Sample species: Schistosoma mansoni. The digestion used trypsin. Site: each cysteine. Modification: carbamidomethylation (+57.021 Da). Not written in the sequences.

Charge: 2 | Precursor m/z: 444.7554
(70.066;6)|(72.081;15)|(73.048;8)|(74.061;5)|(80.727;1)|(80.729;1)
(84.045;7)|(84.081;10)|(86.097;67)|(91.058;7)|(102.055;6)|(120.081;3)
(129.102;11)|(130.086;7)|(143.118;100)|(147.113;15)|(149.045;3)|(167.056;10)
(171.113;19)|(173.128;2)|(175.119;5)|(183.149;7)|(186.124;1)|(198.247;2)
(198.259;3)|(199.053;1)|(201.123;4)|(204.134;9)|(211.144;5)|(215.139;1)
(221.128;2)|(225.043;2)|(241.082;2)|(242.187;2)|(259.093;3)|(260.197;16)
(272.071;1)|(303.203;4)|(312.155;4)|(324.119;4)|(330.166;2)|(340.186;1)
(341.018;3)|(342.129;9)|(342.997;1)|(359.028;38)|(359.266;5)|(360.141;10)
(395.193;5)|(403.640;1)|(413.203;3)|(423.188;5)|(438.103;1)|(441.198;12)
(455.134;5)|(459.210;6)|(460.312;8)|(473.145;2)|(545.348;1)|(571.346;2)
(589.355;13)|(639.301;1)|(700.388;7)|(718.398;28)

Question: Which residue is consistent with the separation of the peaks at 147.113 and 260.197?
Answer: The gap equals 113.084 and corresponds to leucine or isoleucine (L/I), which has a residue mass of 113.084.

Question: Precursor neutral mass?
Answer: It is 887.496 Da, since (m/z − 1.00728) × 2 gives that value.

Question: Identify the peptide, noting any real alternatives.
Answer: GLEETVIK
Estimated confidence: almost certain

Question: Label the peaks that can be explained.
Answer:
72.081: imm. V
74.061: imm. T
84.045: imm. E-H2O
84.081: imm. K-NH3
86.097: imm. L/I
102.055: imm. E
129.102: y1-H2O
130.086: y1-NH3
143.118: a2
147.113: y1
171.113: b2
173.128: int TV-CO
201.123: int TV
241.082: int EE-H2O
242.187: y2-H2O
259.093: int EE
260.197: y2
312.155: int ETV-H2O
330.166: int ETV
342.129: int EET-H2O
359.266: y3
360.141: int EET
459.210: int EETV
460.312: y4
571.346: y5-H2O
589.355: y5
700.388: y6-H2O
718.398: y6

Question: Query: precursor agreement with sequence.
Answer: Calc. m/z 444.7555, error -0.2 ppm.

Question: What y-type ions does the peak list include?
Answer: y1, y2, y3, y4, y5 and y6.